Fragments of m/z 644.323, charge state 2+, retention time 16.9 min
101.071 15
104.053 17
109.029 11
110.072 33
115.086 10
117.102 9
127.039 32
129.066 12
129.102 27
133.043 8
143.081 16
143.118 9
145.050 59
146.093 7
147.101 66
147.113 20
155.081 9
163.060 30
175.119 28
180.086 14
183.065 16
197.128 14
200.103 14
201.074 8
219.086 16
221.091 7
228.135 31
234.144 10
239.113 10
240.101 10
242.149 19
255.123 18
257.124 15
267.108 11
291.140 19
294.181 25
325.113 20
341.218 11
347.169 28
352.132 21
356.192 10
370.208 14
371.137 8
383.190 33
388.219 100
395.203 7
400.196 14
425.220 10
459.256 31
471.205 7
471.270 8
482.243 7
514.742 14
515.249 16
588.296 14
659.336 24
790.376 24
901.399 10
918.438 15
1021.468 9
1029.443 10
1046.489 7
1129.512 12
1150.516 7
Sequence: AAVQQMAEAPGSK (confident)
Mods: none | Formula: C53H90N16O19S | Backbone bonds with an ion: 10 of 12 | Source protein: Sperm-associated antigen 6 (CHLRE_09g394251v5, A0A2K3DEG1) | Protein's organism: Chlamydomonas reinhardtii | Observed mass: 1286.631 Da | Stretches of unproven order: P10-G11
Fragment assignments:
101.071,immonium Q
104.053,immonium M
115.086,a2
129.102,y1-H2O
143.081,b2
147.113,y1
234.144,y2
242.149,b3
356.192,internal-VQQ
370.208,b4
388.219,y4
459.256,y5
514.742,y10-H2O 2+
515.249,y10-H2O 2+ 13C
588.296,y6
659.336,y7
790.376,y8
901.399,y9-NH3
918.438,y9
1046.489,y10

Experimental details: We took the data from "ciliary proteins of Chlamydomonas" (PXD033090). The sample was obtained from Chlamydomonas reinhardtii. Recorded for this sample: strain: 21gr (CC-1690, mt+); genotype: wild type; material: cilia. The protein sample was treated with trypsin for digestion. Instrument = Q Exactive HF; fragmentation = HCD.